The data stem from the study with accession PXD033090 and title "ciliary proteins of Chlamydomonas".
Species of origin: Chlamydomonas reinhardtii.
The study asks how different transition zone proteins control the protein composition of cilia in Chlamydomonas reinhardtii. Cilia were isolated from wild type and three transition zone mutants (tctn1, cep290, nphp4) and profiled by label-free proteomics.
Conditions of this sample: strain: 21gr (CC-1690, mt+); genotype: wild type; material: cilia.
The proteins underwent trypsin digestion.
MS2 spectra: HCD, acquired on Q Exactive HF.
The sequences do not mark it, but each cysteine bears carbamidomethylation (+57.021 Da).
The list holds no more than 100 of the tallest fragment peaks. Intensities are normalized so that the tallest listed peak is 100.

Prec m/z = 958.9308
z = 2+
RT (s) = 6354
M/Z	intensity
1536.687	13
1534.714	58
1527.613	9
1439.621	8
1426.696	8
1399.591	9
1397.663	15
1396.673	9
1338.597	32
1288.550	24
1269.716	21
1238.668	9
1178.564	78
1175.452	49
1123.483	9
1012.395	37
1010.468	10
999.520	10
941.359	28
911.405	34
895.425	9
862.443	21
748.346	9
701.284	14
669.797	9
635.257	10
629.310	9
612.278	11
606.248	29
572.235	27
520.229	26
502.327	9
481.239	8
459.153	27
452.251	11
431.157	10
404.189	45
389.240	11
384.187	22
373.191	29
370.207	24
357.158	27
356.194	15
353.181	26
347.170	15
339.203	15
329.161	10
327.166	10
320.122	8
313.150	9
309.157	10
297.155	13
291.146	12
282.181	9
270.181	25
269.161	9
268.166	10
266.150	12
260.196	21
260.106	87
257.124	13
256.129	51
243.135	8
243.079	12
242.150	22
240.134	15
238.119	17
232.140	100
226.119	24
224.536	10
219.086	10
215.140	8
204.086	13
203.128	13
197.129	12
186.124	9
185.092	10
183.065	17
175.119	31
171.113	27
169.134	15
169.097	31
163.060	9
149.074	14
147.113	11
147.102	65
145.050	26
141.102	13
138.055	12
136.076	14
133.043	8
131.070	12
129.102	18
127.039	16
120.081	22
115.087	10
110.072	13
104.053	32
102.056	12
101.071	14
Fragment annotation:
imm(Q)	101.071
imm(M)	104.053
imm(Y)	136.076
y1	175.119
y2	232.140
b2-17	243.079
b2	260.106
y3	347.170
internal QLQ	370.207
b3	373.191
y4	404.189
y6	606.248
b5-17	612.278
b5	629.310
y9	941.359
y10	1012.395
y11	1175.452
b10-18	1178.564
y12	1288.550
Rank 1: MQLQQLYAGYDSDGN[Deamidated]GR
Confidence: secure, 99%
Runners-up: none
Modified residues: deamidation on N15; Molecular formula: C80H121N23O30S; Monoisotopic mass: 1915.8370 Da; Precursor mass error: +5.2 ppm; Bonds covered: 11 of 16; From protein: EF-hand domain-containing protein (CHLRE_05g242200v5, A0A2K3DSF6); Protein positions: 260-276; Taxon: Chlamydomonas reinhardtii; Observed mass: 1915.847 Da